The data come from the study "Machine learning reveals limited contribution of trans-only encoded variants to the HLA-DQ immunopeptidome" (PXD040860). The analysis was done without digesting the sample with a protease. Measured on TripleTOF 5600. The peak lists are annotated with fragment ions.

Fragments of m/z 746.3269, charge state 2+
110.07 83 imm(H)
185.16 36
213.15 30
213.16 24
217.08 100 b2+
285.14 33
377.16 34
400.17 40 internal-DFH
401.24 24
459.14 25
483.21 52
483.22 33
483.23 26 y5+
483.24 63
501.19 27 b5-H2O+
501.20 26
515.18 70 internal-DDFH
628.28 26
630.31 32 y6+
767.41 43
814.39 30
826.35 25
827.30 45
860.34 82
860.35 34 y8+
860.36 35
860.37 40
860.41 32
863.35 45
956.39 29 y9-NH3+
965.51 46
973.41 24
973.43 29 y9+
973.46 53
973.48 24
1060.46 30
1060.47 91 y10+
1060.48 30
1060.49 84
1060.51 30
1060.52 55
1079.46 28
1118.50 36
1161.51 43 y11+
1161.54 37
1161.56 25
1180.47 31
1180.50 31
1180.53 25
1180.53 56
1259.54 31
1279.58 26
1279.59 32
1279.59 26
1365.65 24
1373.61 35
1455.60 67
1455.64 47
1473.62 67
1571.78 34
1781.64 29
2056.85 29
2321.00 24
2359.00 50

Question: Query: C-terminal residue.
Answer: G, that is, glycine.

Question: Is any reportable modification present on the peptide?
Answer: No, nothing to report.

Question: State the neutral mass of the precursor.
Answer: 1490.639 Da = 2 × (m/z − 1.00728).

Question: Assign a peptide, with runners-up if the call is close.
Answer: TDNTSLDDFHVNGG (0.99)

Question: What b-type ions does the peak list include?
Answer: b2.

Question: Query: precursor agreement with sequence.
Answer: Referenced to the computed m/z of 746.3210, the error is +8.0 ppm.

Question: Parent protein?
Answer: Tumor necrosis factor ligand superfamily member 4 (TNFSF4, P23510), residues 155 to 168.